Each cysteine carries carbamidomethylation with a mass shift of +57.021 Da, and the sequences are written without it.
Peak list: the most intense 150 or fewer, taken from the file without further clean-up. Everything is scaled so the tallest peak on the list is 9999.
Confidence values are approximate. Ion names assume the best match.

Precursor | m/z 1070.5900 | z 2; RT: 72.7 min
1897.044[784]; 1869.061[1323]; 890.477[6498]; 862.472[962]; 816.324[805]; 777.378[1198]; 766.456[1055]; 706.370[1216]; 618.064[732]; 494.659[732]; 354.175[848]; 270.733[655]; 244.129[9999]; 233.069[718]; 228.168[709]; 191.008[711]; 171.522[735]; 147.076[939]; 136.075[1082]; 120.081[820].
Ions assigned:
136.075,imm Y
147.076,y1
244.129,y2
354.175,int PAGQ
706.370,b13-H2O^2+
777.378,b6
862.472,a7
890.477,b7
1869.061,a17
1897.044,b17
Top candidate: (ac)-SRNITYLPAGQSVLLQLPQ
Match probability: 40%
Runners-up: none in contention
Neutral mass: 2139.165 Da

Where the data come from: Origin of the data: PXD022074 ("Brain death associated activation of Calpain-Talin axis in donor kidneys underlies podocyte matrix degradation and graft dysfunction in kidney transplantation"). Organism of origin: Homo sapiens. The sample was digested using trypsin. Data were collected on Q Exactive HF.